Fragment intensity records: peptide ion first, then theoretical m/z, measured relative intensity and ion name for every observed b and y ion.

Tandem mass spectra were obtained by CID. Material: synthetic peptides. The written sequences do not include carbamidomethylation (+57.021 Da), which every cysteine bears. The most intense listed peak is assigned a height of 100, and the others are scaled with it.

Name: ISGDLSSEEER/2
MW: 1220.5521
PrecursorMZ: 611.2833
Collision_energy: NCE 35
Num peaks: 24
175.1190 1 y1
201.1234 10 b2
258.1448 1 b3
304.1616 10 y2
325.1430 1 y5 2+
373.1718 30 b4
425.2010 3 y7 2+
433.2041 10 y3
482.7145 1 y8 2+
486.2558 22 b5
511.2253 6 y9 2+
554.7413 23 y10 2+
562.2467 10 y4
573.2878 6 b6
649.2787 45 y5
660.3199 1 b7
736.3108 100 y6
789.3625 3 b8
849.3948 32 y7
918.4051 6 b9
964.4218 7 y8
1021.4432 57 y9
1047.4476 3 b10
1108.4753 22 y10

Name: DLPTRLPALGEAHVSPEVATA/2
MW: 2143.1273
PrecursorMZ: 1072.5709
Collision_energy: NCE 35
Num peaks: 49
326.1711 3 b3
361.2082 1 y4
427.2187 1 b4
490.2508 1 y5
491.2536 1 y10 2+
517.8033 1 b10 2+
582.3246 1 b11 2+
583.3198 7 b5
584.2856 3 y12 2+
587.3035 15 y6
617.8431 1 b12 2+
674.3356 17 y7
676.3463 1 y14 2+
686.3726 12 b13 2+
696.4039 9 b6
735.9068 13 b14 2+
773.4039 3 y8
779.4229 19 b15 2+
781.4147 1 y16 2+
793.4567 1 b7
827.9492 4 b16 2+
859.4652 2 y17 2+
864.4938 7 b8
892.4705 31 b17 2+
910.4629 13 y9
942.0047 51 b18 2+
958.5154 29 y19 2+
977.5233 73 b19 2+
977.5778 73 b9
981.5000 11 y10
1015.0575 100 y20 2+
1028.0471 33 b20 2+
1034.5994 5 b10
1110.5426 1 y11
1163.6418 16 b11
1167.5641 10 y12
1234.6790 17 b12
1280.6481 4 y13
1351.6852 1 y14
1371.7379 16 b13
1448.7380 10 y15
1470.8064 56 b14
1557.8384 22 b15
1561.8220 3 y16
1654.8911 1 b16
1717.9232 1 y17
1783.9337 1 b17
1818.9708 1 y18
1916.0236 1 y19

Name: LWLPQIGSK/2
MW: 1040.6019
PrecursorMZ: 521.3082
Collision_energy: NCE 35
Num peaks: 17
234.1448 1 y2
291.1663 2 y3
300.1707 69 b2
315.1845 1 y6 2+
371.7265 2 y7 2+
404.2504 2 y4
413.2547 35 b3
464.7662 3 y8 2+
510.3075 1 b4
532.3090 1 y5
629.3617 100 y6
638.3661 1 b5
742.4457 92 y7
751.4501 2 b6
808.4716 1 b7
895.5036 1 b8
928.5251 3 y8

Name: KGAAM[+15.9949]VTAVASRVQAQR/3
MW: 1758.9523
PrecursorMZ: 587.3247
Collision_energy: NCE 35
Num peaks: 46
175.1190 2 y1
186.1237 1 b2
238.1203 1 b5 2+
251.6402 1 y4 2+
257.1608 1 b3
301.1745 1 y5 2+
303.1775 1 y2
328.1979 3 b4
338.1783 1 b7 2+
373.6969 1 b8 2+
374.2146 3 y3
379.2250 1 y6 2+
422.7410 1 y7 2+
423.2311 1 b9 2+
458.2596 4 y8 2+
475.2333 1 b5
502.2657 4 b11 2+
502.2732 4 y4
507.7938 4 y9 2+
543.3123 8 y10 2+
574.3018 3 b6
580.3162 2 b12 2+
593.8362 11 y11 2+
601.3416 5 y5
629.8505 1 b13 2+
643.3704 19 y12 2+
675.3494 2 b7
693.8798 3 b14 2+
716.8881 11 y13 2+
729.3983 3 b15 2+
746.3865 2 b8
752.4067 11 y14 2+
757.4427 2 y6
787.9252 10 y15 2+
793.4276 10 b16 2+
816.4359 100 y16 2+
844.4748 1 y7
845.4550 2 b9
915.5119 1 y8
916.4921 1 b10
1003.5241 1 b11
1014.5803 1 y9
1085.6174 1 y10
1159.6252 1 b12
1258.6936 1 b13
1457.7893 1 b15

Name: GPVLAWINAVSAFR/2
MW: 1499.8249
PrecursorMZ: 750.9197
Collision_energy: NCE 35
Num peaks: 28
254.1499 5 b3
322.1874 14 y2
367.2340 9 b4
393.2245 21 y3
438.2711 27 b5
439.2481 6 y8 2+
480.2565 72 y4
532.2878 2 y9 2+
567.8063 2 y10 2+
579.3250 27 y5
624.3484 44 y11 2+
624.3504 44 b6
650.3621 20 y6
673.8826 2 y12 2+
722.4090 30 y13 2+
737.4344 42 b7
764.4050 76 y7
851.4774 4 b8
877.4890 65 y8
922.5145 7 b9
1021.5829 33 b10
1063.5684 100 y9
1108.6150 11 b11
1134.6055 48 y10
1179.6521 6 b12
1247.6896 14 y11
1326.7205 10 b13
1346.7579 2 y12

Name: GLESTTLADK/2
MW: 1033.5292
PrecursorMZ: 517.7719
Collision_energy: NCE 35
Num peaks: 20
147.1128 1 y1
171.1128 29 b2
262.1397 14 y2
274.1579 1 y5 2+
300.1554 18 b3
324.6818 1 y6 2+
333.1768 23 y3
387.1874 9 b4
432.7191 32 y8 2+
446.2609 16 y4
488.2351 9 b5
489.2611 3 y9 2+
547.3086 31 y5
589.2828 5 b6
648.3563 27 y6
702.3668 7 b7
735.3883 92 y7
773.4039 10 b8
864.4309 100 y8
888.4309 7 b9

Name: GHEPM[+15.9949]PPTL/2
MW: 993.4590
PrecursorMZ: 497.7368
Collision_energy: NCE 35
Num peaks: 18
195.0876 3 b2
211.0951 1 b4 2+
233.1496 1 y2
324.1302 8 b3
330.2024 5 y3
333.1392 1 b6 2+
381.6656 10 b7 2+
421.1830 1 b4
427.2551 100 y4
432.1895 76 b8 2+
469.2260 2 y8 2+
568.2184 89 b5
574.2905 1 y5
665.2712 5 b6
671.3433 3 y6
762.3239 1 b7
800.3859 3 y7
863.3716 7 b8

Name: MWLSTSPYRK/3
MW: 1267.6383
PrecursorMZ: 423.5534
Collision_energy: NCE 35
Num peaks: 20
147.1128 1 y1
152.1106 1 y2 2+
282.1686 6 y4 2+
303.2139 1 y2
318.1271 24 b2
325.6847 4 y5 2+
376.2085 3 y6 2+
431.2112 2 b3
466.2773 1 y3
476.2665 100 y8 2+
518.2432 1 b4
561.7737 2 b9 2+
563.3300 7 y4
569.3062 67 y9 2+
619.2908 1 b5
650.3621 2 y5
706.3229 1 b6
751.4097 1 y6
838.4418 1 y7
951.5258 1 y8

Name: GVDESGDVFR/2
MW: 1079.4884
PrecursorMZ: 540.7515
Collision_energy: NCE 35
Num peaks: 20
157.0972 5 b2
175.1190 7 y1
272.1241 18 b3
297.1557 1 y5 2+
322.1874 39 y2
401.1667 29 b4
405.1931 2 y7 2+
421.2558 17 y3
462.7065 54 y8 2+
488.1987 39 b5
512.2407 3 y9 2+
536.2827 9 y4
545.2202 1 b6
593.3042 83 y5
660.2471 10 b7
680.3362 90 y6
759.3156 23 b8
809.3788 32 y7
906.3840 20 b9
924.4058 100 y8

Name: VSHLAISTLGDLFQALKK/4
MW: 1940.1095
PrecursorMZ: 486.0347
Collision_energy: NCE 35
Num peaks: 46
147.1128 1 y1
187.1077 3 b2
219.1290 1 b4 2+
254.6475 3 b5 2+
283.1848 1 y7 3+
294.1974 1 y5 2+
311.1896 13 b6 2+
324.1666 1 b3
340.5343 7 y9 3+
354.7056 6 b7 2+
367.7316 1 y6 2+
378.2290 7 y10 3+
388.2918 1 y3
405.2294 6 b8 2+
411.9116 12 y11 3+
424.2737 3 y7 2+
437.2507 2 b4
440.9222 31 y12 3+
459.3289 1 y4
461.7715 8 b9 2+
478.6169 11 y13 3+
481.7871 1 y8 2+
490.2822 1 b10 2+
502.2960 1 y14 3+
508.2878 17 b5
510.2979 100 y9 2+
539.9907 1 y15 3+
547.7957 1 b11 2+
566.8398 55 y10 2+
585.6769 1 y16 3+
587.3875 1 y5
614.6876 23 y17 3+
617.3637 54 y11 2+
621.3719 23 b6
660.8797 93 y12 2+
708.4039 5 b7
717.4218 9 y13 2+
734.4559 2 y6
741.9012 1 b14 2+
752.9403 1 y14 2+
777.4197 1 b15 2+
809.4516 6 b8
809.4824 6 y15 2+
847.5400 1 y7
962.5670 1 y8
1094.5841 1 b11

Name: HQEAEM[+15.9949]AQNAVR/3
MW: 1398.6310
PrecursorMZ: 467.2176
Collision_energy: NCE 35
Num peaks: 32
173.1159 2 y3 2+
175.1190 7 y1
198.0873 1 b3 2+
230.1373 1 y4 2+
233.6059 1 b4 2+
266.1248 6 b2
274.1874 17 y2
294.1666 8 y5 2+
298.1272 4 b5 2+
329.6852 12 y6 2+
345.2245 20 y3
371.6449 100 b6 2+
395.1674 23 b3
403.2029 31 y7 2+
407.1634 39 b7 2+
459.2674 78 y4
466.2045 1 b4
471.1927 1 b8 2+
503.2427 1 y9 2+
528.2142 14 b9 2+
563.7327 23 b10 2+
567.7640 1 y10 2+
587.3260 37 y5
595.2471 34 b5
613.2670 12 b11 2+
658.3631 33 y6
742.2825 33 b6
805.3985 2 y7
813.3196 8 b7
934.4411 1 y8
941.3782 2 b8
1126.4583 1 b10

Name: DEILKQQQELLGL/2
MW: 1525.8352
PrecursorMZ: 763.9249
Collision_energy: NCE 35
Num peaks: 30
245.0768 3 b2
302.2074 6 y3
358.1609 10 b3
364.2029 1 b6 2+
415.2915 4 y4
428.2322 1 b7 2+
471.2449 11 b4
544.3341 6 y5
556.7828 18 b9 2+
585.3481 2 y10 2+
599.3399 16 b5
613.3248 50 b10 2+
641.8901 9 y11 2+
669.8668 100 b11 2+
672.3926 8 y6
698.3776 49 b12 2+
706.4114 3 y12 2+
727.3985 6 b6
800.4512 3 y7
855.4570 11 b7
928.5098 10 y8
983.5156 11 b8
1056.6047 11 y9
1112.5582 12 b9
1169.6888 5 y10
1225.6423 22 b10
1282.7729 1 y11
1338.7263 1 b11
1395.7478 1 b12
1411.8156 1 y12

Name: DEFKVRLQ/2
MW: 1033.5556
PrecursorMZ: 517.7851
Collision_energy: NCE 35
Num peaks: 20
147.0764 2 y1
245.0768 15 b2
258.1686 2 y4 2+
260.1605 8 y2
310.1579 1 b5 2+
322.2161 6 y5 2+
388.2085 8 b6 2+
392.1452 6 b3
395.7503 100 y6 2+
416.2616 30 y3
444.7505 18 b7 2+
460.2716 28 y7 2+
515.3300 1 y4
520.2402 1 b4
619.3086 9 b5
643.4250 28 y5
775.4097 7 b6
790.4934 22 y6
888.4938 14 b7
919.5359 1 y7

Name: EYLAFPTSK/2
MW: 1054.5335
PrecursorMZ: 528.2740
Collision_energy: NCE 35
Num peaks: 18
216.6263 1 y4 2+
234.1448 1 y2
290.1605 1 y5 2+
293.1132 6 b2
325.6790 1 y6 2+
335.1925 1 y3
406.1973 5 b3
432.2453 93 y4
463.7527 1 y8 2+
477.2344 5 b4
579.3137 100 y5
624.3028 4 b5
650.3508 32 y6
721.3555 1 b6
763.4349 15 y7
822.4033 1 b7
909.4352 1 b8
926.4982 1 y8